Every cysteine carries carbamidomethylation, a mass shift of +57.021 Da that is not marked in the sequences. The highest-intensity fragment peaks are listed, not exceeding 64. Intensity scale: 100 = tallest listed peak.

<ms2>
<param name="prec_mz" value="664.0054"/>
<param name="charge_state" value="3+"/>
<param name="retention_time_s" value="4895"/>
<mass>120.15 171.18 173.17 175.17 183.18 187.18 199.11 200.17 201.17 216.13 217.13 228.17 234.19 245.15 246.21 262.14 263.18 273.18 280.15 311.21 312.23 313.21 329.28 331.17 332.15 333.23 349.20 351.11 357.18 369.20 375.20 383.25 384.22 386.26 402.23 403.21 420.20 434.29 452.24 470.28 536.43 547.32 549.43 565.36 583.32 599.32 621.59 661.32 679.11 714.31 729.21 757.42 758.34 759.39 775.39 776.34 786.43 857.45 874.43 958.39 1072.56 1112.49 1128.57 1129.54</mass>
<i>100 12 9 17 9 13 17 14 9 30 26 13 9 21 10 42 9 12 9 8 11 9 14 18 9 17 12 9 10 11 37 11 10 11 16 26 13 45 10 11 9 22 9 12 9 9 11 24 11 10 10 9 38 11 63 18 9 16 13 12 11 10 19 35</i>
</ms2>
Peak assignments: 120.15 imm(F) | 175.17 y1 | 228.17 y2-H2O | 234.19 a2 | 245.15 b2-NH3 | 246.21 y2 | 262.14 b2 | 331.17 b3-H2O or y6++ | 333.23 y3 | 349.20 b3 | 402.23 b4-H2O | 403.21 b4-NH3 | 420.20 b4 | 434.29 y4 | 547.32 y5 | 565.36 y11++ | 599.32 b12-H2O++ | 661.32 y6 | 679.11 y13++ | 757.42 y7-H2O | 758.34 y7-NH3 | 759.39 y7-NH3 13C | 775.39 y7 | 776.34 y7 13C | 857.45 y8-NH3 | 874.43 y8 | 1072.56 y10 | 1112.49 y11-NH3 | 1129.54 y11
Potential peptides: {"FNSAITNLGN[Ammonia-loss]TVNNLTSAR": 0.55, "FNSAITNLGNTVN[Ammonia-loss]NLTSAR": 0.10, "something unlisted": 0.35}
The fragments leave the site open.
Precursor neutral mass: 1988.994 Da

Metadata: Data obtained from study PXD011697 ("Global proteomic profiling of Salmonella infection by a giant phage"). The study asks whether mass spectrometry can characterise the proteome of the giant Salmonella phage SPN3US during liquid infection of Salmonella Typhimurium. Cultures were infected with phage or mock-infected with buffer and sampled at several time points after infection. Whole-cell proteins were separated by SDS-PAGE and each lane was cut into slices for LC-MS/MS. The sample: organism: Salmonella enterica serovar Typhimurium; material: cells; medium: M9CA medium with glucose. Cleavage enzyme: trypsin. Data acquired on Orbitrap Fusion Lumos. Fragment m/z values are accurate only to about 0.5.